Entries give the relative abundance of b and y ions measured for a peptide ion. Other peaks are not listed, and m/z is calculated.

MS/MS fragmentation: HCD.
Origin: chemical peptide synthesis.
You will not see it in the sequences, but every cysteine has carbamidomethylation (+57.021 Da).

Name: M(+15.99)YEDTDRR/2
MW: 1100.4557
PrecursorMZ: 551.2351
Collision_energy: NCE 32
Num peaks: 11
175.119 87 y1
274.151 57 y4++
311.106 23 b2
331.220 100 y2
331.664 23 y5++
396.186 11 y6++
440.149 18 b3
477.717 15 y7++
547.295 11 y4
555.176 14 b4
771.250 15 b6

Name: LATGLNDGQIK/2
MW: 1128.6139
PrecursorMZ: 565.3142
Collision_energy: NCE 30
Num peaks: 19
147.113 21 y1
185.128 67 b2
260.197 11 y2
286.176 15 b3
343.198 8 b4
388.255 2 y3
394.219 9 y7++
422.730 2 y8++
445.277 28 y4
456.282 2 b5
473.254 48 y9++
508.772 6 y10++
560.304 22 y5
674.347 76 y6
787.431 32 y7
844.452 73 y8
870.432 3 b9
945.500 100 y9
1016.537 27 y10

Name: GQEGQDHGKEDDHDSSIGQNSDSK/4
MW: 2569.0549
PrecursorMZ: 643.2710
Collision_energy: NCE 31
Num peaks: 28
147.113 10 y1
186.087 89 b2
234.145 56 y2
315.130 9 b3
349.172 9 y3
436.204 12 y4
550.247 31 y5
637.784 11 y12++
652.616 7 y18+++
678.305 10 y6
690.958 6 y19+++
695.297 18 y13++
717.287 12 b13++
735.327 92 y7
752.296 9 b7
752.651 58 y21+++
752.811 7 y14++
795.666 100 y22+++
817.332 15 y15++
848.411 16 y8
861.833 11 b16++
909.890 21 y17++
935.443 18 y9
978.420 12 y18++
1022.475 26 y10
1035.933 6 y19++
1111.453 7 b21++
1137.502 17 y11